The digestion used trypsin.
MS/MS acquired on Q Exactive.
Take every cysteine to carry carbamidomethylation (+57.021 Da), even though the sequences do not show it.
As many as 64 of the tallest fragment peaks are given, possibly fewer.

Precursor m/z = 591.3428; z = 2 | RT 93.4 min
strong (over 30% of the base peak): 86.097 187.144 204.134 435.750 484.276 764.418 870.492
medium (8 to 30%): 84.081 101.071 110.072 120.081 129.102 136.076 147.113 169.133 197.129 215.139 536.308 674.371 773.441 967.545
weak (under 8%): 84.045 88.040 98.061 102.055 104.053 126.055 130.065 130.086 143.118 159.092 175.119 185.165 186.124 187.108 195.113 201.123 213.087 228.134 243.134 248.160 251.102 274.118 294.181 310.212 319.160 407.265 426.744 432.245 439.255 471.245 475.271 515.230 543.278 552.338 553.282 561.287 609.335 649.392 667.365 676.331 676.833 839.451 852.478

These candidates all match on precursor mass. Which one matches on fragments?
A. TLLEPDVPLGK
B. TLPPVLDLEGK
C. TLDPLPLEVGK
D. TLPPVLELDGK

(D)
Tally of matched b and y ions: 5 for A, 10 for B, 6 for C and 12 for D.

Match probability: 0.99
Annotation: 484.276 is y(9)^2+; 187.144 is a(2); 204.134 is y(2); 870.492 is y(8); 86.097 is immonium L/I; 435.750 is y(8)^2+; 967.545 is y(9); 129.102 is y(1)-H2O; 674.371 is y(6); 215.139 is b(2); 84.081 is immonium K-NH3; 147.113 is y(1); 197.129 is b(2)-H2O; 773.441 is y(7); 536.308 is int(PPVLE); 667.365 is int(PVLELD); 130.086 is y(1)-NH3; 294.181 is b(3)-H2O; 439.255 is int(PVLE); 561.287 is y(5); 432.245 is y(4); 407.265 is int(LPPV); 186.124 is y(2)-H2O; 649.392 is int(PPVLEL); 84.045 is immonium E-H2O; 319.160 is y(3); 195.113 is int(PP); 310.212 is int(PVL); 187.108 is y(2)-NH3; 475.271 is y(9)-H2O^2+; 426.744 is y(8)-H2O^2+; 243.134 is int(LE); 552.338 is int(PVLEL); 852.478 is y(8)-H2O; 543.278 is y(5)-H2O; 102.055 is immonium E; 88.040 is immonium D; 471.245 is int(LELD)